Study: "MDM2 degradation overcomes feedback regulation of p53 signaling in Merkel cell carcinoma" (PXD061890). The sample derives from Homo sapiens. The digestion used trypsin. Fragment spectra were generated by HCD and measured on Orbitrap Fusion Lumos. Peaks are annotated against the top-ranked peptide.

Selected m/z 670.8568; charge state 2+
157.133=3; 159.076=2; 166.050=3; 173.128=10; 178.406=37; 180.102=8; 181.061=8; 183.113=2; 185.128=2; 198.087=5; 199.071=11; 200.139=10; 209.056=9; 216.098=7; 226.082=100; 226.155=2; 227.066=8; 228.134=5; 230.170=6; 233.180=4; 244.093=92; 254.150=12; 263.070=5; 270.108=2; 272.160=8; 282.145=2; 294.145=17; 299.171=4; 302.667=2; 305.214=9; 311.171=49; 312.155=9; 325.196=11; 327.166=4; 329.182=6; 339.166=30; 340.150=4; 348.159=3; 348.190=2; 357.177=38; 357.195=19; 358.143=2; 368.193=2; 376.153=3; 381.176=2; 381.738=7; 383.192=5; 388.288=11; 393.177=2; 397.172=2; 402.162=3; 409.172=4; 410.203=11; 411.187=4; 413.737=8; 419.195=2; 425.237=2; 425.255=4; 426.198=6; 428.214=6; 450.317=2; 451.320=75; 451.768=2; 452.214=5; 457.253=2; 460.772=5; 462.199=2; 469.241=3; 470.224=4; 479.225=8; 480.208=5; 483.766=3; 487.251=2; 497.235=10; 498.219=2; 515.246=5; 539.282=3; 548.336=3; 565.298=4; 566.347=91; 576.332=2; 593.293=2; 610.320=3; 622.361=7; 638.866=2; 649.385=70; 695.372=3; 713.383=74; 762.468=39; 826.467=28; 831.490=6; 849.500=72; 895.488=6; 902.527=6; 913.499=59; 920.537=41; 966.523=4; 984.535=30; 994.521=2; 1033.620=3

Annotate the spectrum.
451.320 y1 +K(tmtpro), 566.347 y2 +D, 713.383 y3 +M(ox), 826.467 y4 +L, 413.737 y4^2, 913.499 y5 +S, 457.253 y5^2, 984.535 y6 +A, 244.093 b2 +EN, 357.177 b3 +I, 428.214 b4 +A, 515.246 b5 +S, 548.336 y2-H2O, 649.385 y3-CH4SO, 695.372 y3-H2O, 762.468 y4-CH4SO, 381.738 y4-CH4SO^2, 849.500 y5-CH4SO, 895.488 y5-H2O, 425.255 y5-CH4SO^2, 920.537 y6-CH4SO, 966.523 y6-H2O, 483.766 y6-H2O^2, 1033.620 y7-CH4SO, 226.082 b2-H2O, 227.066 b2-NH3, 339.166 b3-H2O, 340.150 b3-NH3, 410.203 b4-H2O, 411.187 b4-NH3, 497.235 b5-H2O, 498.219 b5-NH3, 610.320 b6-H2O, 216.098 a2, 329.182 a3, 487.251 a5, 157.133 int. IA-CO, 159.076 int. AS, 185.128 int. IA, 200.139 int. NI-CO, 228.134 int. NI, 254.150 int. IAS-H2O, 263.070 int. M(ox)D, 272.160 int. IAS, 299.171 int. NIA, 348.159 int. SLM(ox), 376.153 int. LM(ox)D, 419.195 int. ASLM(ox), 305.214 cleaved tag

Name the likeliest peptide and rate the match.
ENIASLM(ox)DK(tmtpro)
Conf.: 99%